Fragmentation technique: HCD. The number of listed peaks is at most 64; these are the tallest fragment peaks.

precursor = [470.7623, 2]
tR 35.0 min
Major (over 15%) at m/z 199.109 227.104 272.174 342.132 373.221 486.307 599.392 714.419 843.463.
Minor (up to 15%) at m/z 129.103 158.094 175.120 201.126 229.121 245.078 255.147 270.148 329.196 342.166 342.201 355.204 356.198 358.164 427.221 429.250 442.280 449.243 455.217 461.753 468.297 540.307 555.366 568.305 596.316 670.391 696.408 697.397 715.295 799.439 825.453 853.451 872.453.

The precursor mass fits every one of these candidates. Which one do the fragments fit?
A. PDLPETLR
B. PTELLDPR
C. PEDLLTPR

PEDLLTPR, labeled C. A count of matched b and y ions gives 2 for A, 4 for B and 11 for C.

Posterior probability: 99%
Assignments: 158.09 -> y(1)-17; 175.12 -> y(1); 199.11 -> a(2); 201.13 -> internal DL-28; 227.10 -> b(2); 229.12 -> internal DL; 245.08 -> internal ED; 255.15 -> y(2)-17; 272.17 -> y(2); 342.13 -> b(3); 356.20 -> y(3)-17; 358.16 -> internal EDL; 373.22 -> y(3); 427.22 -> a(4); 455.22 -> b(4); 461.75 -> precursor-18^2; 468.30 -> y(4)-18; 486.31 -> y(4); 540.31 -> a(5); 568.31 -> b(5); 599.39 -> y(5); 696.41 -> y(6)-18; 697.40 -> y(6)-17; 714.42 -> y(6); 825.45 -> y(7)-18; 843.46 -> y(7)